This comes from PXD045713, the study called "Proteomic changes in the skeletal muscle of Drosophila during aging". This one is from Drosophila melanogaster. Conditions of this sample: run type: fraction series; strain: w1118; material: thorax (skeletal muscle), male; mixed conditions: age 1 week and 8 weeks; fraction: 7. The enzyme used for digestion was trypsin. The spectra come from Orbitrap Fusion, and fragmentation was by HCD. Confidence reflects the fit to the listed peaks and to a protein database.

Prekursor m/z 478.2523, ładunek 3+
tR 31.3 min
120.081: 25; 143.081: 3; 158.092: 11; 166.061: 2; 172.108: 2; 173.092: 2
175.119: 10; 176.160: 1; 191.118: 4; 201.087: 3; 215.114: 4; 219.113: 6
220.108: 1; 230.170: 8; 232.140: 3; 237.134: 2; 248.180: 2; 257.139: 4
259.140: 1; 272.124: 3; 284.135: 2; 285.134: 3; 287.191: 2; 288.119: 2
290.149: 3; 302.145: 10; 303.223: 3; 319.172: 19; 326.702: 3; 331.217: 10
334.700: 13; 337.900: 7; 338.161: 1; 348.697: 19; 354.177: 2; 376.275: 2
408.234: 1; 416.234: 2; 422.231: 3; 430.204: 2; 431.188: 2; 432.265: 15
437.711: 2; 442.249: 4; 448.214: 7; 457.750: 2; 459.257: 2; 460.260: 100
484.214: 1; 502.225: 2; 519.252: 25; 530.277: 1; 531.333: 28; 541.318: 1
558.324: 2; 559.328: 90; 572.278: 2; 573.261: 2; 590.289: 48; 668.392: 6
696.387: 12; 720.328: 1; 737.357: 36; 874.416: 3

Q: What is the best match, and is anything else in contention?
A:
1. [TMT6plex]-TEVHFAAESGR - secure

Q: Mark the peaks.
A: 175.119 (y1), 232.140 (y2), 319.172 (y3), 448.214 (y4), 519.252 (y5), 590.289 (y6), 737.357 (y7), 874.416 (y8), 437.711 (y8^2+), 331.217 (b1), 460.260 (b2), 559.328 (b3), 696.387 (b4), 348.697 (b4^2+), 422.231 (b5^2+), 457.750 (b6^2+), 158.092 (y1-17), 215.114 (y2-17), 302.145 (y3-17), 430.204 (y4-18), 431.188 (y4-17), 502.225 (y5-17), 572.278 (y6-18), 573.261 (y6-17), 720.328 (y7-17), 442.249 (b2-18), 541.318 (b3-18), 303.223 (a1), 432.265 (a2), 531.333 (a3), 668.392 (a4), 143.081 (int(AA)), 173.092 (int(AE-28)), 191.118 (int(FA-28)), 201.087 (int(AE)), 219.113 (int(FA)), 237.134 (int(VH)), 257.139 (int(HF-28)), 272.124 (int(AAE)), 285.134 (int(HF)), 288.119 (int(AES)), 290.149 (int(FAA)), 120.081 (immonium F), 230.170 (intact tag)